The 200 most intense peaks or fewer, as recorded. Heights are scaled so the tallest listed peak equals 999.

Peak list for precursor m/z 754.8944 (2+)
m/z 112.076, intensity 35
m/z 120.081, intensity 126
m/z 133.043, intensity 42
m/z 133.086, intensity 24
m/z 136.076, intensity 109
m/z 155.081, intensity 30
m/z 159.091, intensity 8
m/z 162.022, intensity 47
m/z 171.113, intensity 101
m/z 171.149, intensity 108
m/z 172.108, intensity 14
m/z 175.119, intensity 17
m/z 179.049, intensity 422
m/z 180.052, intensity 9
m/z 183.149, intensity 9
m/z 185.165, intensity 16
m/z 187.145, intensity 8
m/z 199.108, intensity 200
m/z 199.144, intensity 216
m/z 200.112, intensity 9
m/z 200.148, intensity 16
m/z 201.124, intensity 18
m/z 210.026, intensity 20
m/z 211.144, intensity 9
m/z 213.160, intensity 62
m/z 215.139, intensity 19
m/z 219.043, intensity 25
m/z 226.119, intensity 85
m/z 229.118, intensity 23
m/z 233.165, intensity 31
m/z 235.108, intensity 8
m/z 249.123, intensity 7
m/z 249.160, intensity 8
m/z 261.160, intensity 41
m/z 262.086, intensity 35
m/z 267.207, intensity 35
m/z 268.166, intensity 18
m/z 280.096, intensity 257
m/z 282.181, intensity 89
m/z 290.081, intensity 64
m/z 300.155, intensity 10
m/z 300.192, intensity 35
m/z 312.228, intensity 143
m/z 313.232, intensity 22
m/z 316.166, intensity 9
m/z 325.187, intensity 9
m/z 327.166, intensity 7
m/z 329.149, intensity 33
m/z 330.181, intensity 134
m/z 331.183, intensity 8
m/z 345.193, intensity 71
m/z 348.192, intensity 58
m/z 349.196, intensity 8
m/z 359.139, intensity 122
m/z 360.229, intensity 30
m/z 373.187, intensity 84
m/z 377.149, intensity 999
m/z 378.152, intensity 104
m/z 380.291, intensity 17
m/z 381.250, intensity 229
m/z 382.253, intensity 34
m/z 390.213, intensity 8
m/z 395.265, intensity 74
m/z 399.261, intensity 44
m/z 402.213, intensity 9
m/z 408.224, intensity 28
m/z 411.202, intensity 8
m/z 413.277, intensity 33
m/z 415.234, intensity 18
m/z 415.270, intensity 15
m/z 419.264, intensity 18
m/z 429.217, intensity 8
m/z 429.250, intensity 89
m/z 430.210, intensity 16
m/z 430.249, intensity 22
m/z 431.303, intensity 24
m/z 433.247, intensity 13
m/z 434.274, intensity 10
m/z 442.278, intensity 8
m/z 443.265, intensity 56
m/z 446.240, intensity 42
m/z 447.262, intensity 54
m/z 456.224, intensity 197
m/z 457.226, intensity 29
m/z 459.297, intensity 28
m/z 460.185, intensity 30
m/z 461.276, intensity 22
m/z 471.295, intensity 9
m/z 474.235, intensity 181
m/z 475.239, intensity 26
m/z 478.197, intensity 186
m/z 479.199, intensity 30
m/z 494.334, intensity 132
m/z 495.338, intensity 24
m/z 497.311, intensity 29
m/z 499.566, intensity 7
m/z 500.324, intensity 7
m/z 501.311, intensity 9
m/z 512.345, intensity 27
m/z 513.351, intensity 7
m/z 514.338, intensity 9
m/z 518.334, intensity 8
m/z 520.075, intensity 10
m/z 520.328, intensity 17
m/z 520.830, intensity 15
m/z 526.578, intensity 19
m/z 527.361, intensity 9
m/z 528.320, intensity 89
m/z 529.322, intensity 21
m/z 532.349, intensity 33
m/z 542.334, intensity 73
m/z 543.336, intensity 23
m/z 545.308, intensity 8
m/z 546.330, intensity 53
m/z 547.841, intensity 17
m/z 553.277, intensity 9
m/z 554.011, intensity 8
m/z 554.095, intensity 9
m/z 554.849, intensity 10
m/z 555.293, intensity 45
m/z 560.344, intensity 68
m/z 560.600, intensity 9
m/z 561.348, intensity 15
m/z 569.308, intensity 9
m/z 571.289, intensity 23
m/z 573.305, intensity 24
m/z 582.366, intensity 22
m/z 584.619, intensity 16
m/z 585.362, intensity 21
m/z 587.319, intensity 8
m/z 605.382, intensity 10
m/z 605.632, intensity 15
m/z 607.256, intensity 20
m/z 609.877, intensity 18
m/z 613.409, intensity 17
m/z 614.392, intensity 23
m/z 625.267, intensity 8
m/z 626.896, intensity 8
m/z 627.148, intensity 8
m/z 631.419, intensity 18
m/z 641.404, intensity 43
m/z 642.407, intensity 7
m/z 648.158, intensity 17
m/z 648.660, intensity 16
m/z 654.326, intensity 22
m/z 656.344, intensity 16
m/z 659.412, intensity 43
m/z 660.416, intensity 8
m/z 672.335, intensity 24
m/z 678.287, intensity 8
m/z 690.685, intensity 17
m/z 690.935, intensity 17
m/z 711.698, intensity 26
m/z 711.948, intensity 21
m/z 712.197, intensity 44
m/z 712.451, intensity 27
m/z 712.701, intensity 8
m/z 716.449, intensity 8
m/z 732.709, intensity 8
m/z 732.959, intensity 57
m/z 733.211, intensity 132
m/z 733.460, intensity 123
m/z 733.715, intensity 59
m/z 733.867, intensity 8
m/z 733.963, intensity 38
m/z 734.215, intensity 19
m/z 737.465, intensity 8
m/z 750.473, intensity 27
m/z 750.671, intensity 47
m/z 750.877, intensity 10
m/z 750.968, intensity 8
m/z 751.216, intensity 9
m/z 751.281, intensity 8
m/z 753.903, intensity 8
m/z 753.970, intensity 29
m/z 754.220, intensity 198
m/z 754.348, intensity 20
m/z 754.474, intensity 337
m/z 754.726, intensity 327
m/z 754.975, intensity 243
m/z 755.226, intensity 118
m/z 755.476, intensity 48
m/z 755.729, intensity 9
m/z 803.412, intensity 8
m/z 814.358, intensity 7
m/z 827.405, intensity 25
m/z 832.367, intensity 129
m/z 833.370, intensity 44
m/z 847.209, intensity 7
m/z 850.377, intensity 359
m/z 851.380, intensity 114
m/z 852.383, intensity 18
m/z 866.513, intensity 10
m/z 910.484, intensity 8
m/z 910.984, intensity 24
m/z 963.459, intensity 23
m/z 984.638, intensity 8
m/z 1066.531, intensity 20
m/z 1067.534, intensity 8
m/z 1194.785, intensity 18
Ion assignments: 120.081 imm F, 133.043 imm C(cam), 155.081 int. PG, 171.113 int. TP-CO, 171.149 a2, 179.049 y1, 180.052 y1 isotope, 183.149 int. LP-CO, 185.165 int. VL-CO, 199.108 int. TP, 199.144 b2, 200.112 int. TP isotope, 200.148 b2 isotope, 201.124 int. SL, 211.144 int. LP, 213.160 int. VL, 226.119 int. PGA, 233.165 int. LF-CO, 235.108 int. FS, 249.123 int. FT, 261.160 int. LF, 262.086 y2-H2O, 268.166 int. LPG, 280.096 y2, 300.155 int. TPT, 312.228 b3, 313.232 b3 isotope, 330.181 int. LFS-H2O, 331.183 int. LFS-H2O isotope, 348.192 int. LFS, 349.196 int. LFS isotope, 359.139 y3-H2O, 360.229 int. VLF, 373.187 int. PGAF, 377.149 y3, 378.152 y3 isotope, 431.303 a4, 447.262 int. VLFS, 459.297 b4, 460.185 y4-H2O, 461.276 int. LFSL, 474.235 int. PGAFT, 475.239 int. PGAFT isotope, 478.197 y4, 479.199 y4 isotope, 518.334 a5, 528.320 b5-H2O, 529.322 b5-H2O isotope, 546.330 b5, 571.289 int. PGAFTP, 607.256 y5-H2O, 625.267 y5, 631.419 a6, 641.404 b6-H2O, 642.407 b6-H2O isotope, 659.412 b6, 660.416 b6 isotope, 678.287 y6-H2O, 832.367 y8-H2O, 833.370 y8-H2O isotope, 850.377 y8, 851.380 y8 isotope, 852.383 y8 2nd isotope, 866.513 b9-H2O, 963.459 y9
Candidate: VVLFSLPGAFTPTC[Carbamidomethyl] - high, 99%
Molecular formula: C71H109N15O19S
Calculated mass: 1507.7745 Da
Error: -0.2 ppm
Protein: Peroxiredoxin sll1621 (sll1621, P73728)
Taxon: Synechocystis sp.

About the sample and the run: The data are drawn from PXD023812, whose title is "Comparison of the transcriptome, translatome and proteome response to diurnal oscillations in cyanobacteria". The analysed material came from Synechocystis sp. PCC 6803 substr. GT-I. Sample conditions: strain: PCC 6803 substrain GT-I; material: cells; medium: BG-11; setting: turbidostat photobioreactor, artificial day-night light regime, 7% CO2. Proteins were digested with trypsin. These are HCD spectra acquired on Q Exactive HF.